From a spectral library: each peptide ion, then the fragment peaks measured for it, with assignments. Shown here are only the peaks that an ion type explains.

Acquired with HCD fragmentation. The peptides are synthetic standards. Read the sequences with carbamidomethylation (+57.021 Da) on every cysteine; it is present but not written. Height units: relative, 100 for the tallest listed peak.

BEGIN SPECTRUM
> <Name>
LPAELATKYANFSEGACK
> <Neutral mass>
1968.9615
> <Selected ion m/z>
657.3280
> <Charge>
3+
|Peak m/z|I(rel) [%]|Ion|
|-----|-----|-----|
|120.081|3|imm F|
|129.102|8|y1-H2O+|
|130.086|2|y1-NH3+|
|133.043|2|imm C(cam)|
|136.076|5|imm Y|
|141.102|6|int(PA-CO)|
|147.113|4|y1+|
|169.097|10|int(PA)|
|183.149|14|a2+|
|201.087|2|int(AE)|
|211.144|13|b2+|
|230.150|2|int(TK)|
|282.180|5|b3+|
|298.139|12|int(PAE)|
|307.143|8|y2+|
|314.173|3|int(AEL)|
|383.229|3|a4+|
|411.224|16|b4+|
|435.201|11|y4+|
|482.261|5|int(PAELA)|
|496.312|2|a5+|
|524.310|5|b5+|
|529.798|3|b10++|
|578.308|2|b11-NH3++|
|583.312|3|int(PAELAT)|
|595.344|3|b6+|
|619.633|100|y17+++|
|637.790|5|y11++|
|651.273|23|y6+|
|651.652|5|parent-NH3+++|
|678.379|2|b7-H2O+|
|688.318|12|y12++|
|696.390|2|b7+|
|723.838|23|y13++|
|771.866|3|y14-NH3++|
|780.379|24|y14++|
|798.346|13|y7+|
|824.489|2|b8+|
|835.901|5|y15-H2O++|
|844.902|29|y15++|
|871.413|3|y16-H2O++|
|880.419|51|y16++|
|912.388|12|y8+|
|920.437|2|y17-NH3++|
|928.947|23|y17++|
|983.425|11|y9+|
|1058.583|2|b10+|
|1146.487|12|y10+|
|1274.575|2|y11+|
END SPECTRUM
Match confidence: confident

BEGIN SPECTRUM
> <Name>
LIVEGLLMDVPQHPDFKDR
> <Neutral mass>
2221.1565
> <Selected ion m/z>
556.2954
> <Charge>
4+
|Peak m/z|I(rel) [%]|Ion|
|-----|-----|-----|
|104.052|6|imm M|
|110.071|39|imm H|
|120.081|28|imm F|
|169.133|7|int(VP-CO)|
|175.119|26|y1+|
|197.127|6|int(VP)|
|199.180|40|a2+|
|201.123|11|int(VE-CO)|
|226.118|25|int(PQ)|
|227.175|22|b2+|
|229.118|13|int(VE)|
|247.074|16|int(MD)|
|284.196|13|int(GLL)|
|286.139|19|int(VEG)|
|300.155|11|int(EGL)|
|360.159|11|int(LMD)|
|363.177|21|int(PQH)|
|389.198|5|y6++|
|399.222|10|int(IVEG)|
|413.239|12|int(EGLL)|
|448.721|10|y7-H2O++|
|457.727|28|y7++|
|484.312|7|a5+|
|512.307|22|b5+|
|512.749|6|y8-H2O++|
|561.277|5|y9-H2O++|
|565.307|31|y4+|
|570.282|66|y9++|
|597.397|6|a6+|
|619.819|13|y10++|
|625.398|10|b6+|
|677.328|8|y11++|
|742.853|7|y12++|
|760.368|6|y6-NH3+|
|777.388|100|y6+|
|914.445|29|y7+|
|1042.498|7|y8+|
|1139.565|29|y9+|
END SPECTRUM
Match confidence: confident